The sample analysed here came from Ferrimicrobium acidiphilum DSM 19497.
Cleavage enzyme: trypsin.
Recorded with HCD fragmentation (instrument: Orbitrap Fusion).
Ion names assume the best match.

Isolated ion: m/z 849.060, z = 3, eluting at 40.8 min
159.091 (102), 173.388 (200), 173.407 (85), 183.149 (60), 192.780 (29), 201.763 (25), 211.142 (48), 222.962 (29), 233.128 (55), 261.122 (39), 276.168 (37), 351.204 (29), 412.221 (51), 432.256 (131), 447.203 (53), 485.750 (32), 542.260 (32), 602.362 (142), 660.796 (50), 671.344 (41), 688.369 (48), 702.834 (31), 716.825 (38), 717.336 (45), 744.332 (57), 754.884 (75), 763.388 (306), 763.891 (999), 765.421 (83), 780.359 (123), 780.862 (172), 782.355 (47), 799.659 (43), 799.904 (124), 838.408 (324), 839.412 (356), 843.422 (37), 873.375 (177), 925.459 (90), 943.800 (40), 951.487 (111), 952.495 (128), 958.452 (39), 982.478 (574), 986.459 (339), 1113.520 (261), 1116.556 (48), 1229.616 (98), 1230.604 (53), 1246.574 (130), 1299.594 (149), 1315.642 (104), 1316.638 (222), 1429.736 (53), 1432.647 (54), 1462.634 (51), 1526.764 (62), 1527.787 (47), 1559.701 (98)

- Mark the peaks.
  276.168: y2 +TR, 432.256: y4 +GV, 602.362: y6 +GI, 765.421: y7 +Y, 925.459: y8 +C[Carbamidomethyl], 982.478: y9 +G, 1113.520: y10 +M, 1299.594: y11 +W, 1559.701: y13 +PY, 780.359: y13^2+, 744.332: b7, 873.375: b8 +E, 986.459: b9 +L, 542.260: b10^2+ +P, 1246.574: b11 +Y, 1432.647: b12 +W, 716.825: b12^2+, 782.355: b13^2+ +M, 447.203: PYW internal, 159.091: Imm-W, 780.862: y13^2+ isotope

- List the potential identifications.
  1. FHSVSGEELPYWMGC[Carbamidomethyl]YGIGVTR, 0.99

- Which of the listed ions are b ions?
  b7, b8, b9, b10, b11, b12 and b13.

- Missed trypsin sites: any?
  No, none.

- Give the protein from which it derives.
  Proline--tRNA ligase (proS, A0A0D8FWE4), residues 421 to 442.